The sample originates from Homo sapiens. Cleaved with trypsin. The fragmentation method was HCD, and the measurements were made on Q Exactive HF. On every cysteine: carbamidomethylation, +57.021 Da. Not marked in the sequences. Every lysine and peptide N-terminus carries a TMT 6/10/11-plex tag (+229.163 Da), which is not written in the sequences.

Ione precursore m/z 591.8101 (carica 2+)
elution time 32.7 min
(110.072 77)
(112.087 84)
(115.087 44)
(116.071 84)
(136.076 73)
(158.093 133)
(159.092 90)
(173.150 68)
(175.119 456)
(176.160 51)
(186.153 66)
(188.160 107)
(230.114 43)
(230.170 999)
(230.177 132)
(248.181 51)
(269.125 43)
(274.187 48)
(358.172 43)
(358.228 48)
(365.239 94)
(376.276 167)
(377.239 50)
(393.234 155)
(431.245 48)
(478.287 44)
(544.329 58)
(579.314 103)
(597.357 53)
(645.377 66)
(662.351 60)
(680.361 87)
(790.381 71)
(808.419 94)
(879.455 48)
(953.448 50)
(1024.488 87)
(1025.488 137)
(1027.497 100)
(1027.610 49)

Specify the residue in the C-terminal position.
R, arginine.

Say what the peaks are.
175.119 y1 +R
790.381 y6
393.234 b1 +Y
579.314 b2 +W
680.361 b3 +T
808.419 b4 +Q
879.455 b5 +A
158.093 y1-NH3
358.172 y3-NH3
662.351 b3-H2O
365.239 a1
112.087 imm R-NH3
136.076 imm Y
159.092 imm W
230.170 tag ion

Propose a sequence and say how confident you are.
YWTQAER (99%)